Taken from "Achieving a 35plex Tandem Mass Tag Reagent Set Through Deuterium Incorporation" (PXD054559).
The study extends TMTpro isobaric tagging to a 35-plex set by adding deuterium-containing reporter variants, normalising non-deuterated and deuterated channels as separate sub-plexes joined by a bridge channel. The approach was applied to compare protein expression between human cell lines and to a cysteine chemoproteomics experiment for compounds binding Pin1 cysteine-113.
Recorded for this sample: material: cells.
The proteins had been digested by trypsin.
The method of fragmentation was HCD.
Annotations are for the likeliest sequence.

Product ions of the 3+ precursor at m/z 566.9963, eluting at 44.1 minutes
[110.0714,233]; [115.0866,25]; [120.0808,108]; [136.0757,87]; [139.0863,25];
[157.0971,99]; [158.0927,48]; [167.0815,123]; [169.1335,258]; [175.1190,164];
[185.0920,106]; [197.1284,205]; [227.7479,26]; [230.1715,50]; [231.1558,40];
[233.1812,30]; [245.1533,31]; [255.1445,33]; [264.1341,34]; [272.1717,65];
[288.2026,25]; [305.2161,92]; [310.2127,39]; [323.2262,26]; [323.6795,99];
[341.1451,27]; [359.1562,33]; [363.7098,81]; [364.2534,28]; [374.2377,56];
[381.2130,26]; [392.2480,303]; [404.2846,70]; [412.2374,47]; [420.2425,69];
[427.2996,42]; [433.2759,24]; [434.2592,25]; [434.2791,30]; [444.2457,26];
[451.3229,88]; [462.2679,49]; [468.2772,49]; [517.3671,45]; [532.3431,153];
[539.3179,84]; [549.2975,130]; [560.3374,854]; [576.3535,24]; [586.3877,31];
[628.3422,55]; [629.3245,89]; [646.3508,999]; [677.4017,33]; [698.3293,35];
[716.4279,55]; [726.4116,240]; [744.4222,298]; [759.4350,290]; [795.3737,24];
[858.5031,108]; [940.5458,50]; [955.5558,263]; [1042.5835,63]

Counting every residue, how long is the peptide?
A total of 14 residues.

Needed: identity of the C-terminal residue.
It is arginine (R).

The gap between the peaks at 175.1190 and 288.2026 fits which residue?
That is a gap of 113.0836, so it matches leucine or isoleucine (L/I) (residue mass 113.0841).

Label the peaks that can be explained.
175.1190 -> y1 +R; 288.2026 -> y2 +L; 462.2679 -> y4 +SS; 549.2975 -> y5 +S; 646.3508 -> y6 +P; 323.6795 -> y6²⁺; 759.4350 -> y7 +L; 858.5031 -> y8 +V; 955.5558 -> y9 +P; 1042.5835 -> y10 +S; 392.2480 -> b1 +(+304.21)-S; 560.3374 -> b3 +PA; 744.4222 -> b5 +PS; 940.5458 -> b7 +PV; 158.0927 -> y1-NH3; 628.3422 -> y6-H2O; 629.3245 -> y6-NH3; 726.4116 -> b5-H2O; 364.2534 -> a1; 532.3431 -> a3; 716.4279 -> a5; 157.0971 -> PS-CO internal; 167.0815 -> PS-H2O internal; 169.1335 -> PV-CO internal; 185.0920 -> PS internal; 197.1284 -> PV internal; 310.2127 -> PVL internal; 359.1562 -> PSSS internal; 381.2130 -> PSPV internal; 305.2161 -> cleaved tag

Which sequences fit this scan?
(+304.21)-SPAPSPVLPSSSLR (firm)

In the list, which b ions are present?
b1, b3, b5 and b7.

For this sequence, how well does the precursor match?
The m/z calculates to 566.9952, so the error is +2.0 ppm.